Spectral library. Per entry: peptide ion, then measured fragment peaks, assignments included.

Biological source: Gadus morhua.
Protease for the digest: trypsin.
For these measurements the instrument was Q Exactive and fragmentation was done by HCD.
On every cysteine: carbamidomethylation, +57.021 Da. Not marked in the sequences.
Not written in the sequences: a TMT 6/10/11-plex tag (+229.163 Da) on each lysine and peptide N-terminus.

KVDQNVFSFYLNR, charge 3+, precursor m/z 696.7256
110.072 21
120.081 34 F immonium
125.227 7
125.238 7
125.248 16
125.286 16
125.305 13
136.076 20 Y immonium
158.092 8 y1-NH3
159.092 7
175.119 26 y1
176.160 6
188.159 6
230.170 63 cleaved tag
248.181 92
272.135 10 y2-NH3
280.220 8
294.218 9 b1++
329.238 6
329.754 9
376.275 31
400.276 5
400.763 6
401.265 100 b3++
447.312 5
465.295 18 b4++
473.328 11
499.344 7
501.065 8
504.334 7
508.319 28
522.316 65 b5++
543.370 6
557.852 27
565.308 8 y4
571.850 29 b6++
587.429 6 b1
643.398 7
644.397 9
645.382 13 b7++
646.411 6
679.895 19 b8-H2O++
688.900 20 b8++
691.052 14 prec-NH3+++
712.378 10 y5
718.360 9
735.461 6
753.430 9 b9-H2O++
762.436 6 b9++
799.409 24 y6
801.523 8 b3
946.477 40 y7
957.510 5
965.522 8
966.023 27
1043.623 8 b5
1045.545 9 y8
1159.587 9 y9
1270.618 9 y10-NH3
1287.647 24 y10
1402.674 8 y11
1501.742 7 y12
1773.901 6
2004.234 7
Confidence: secure, 99%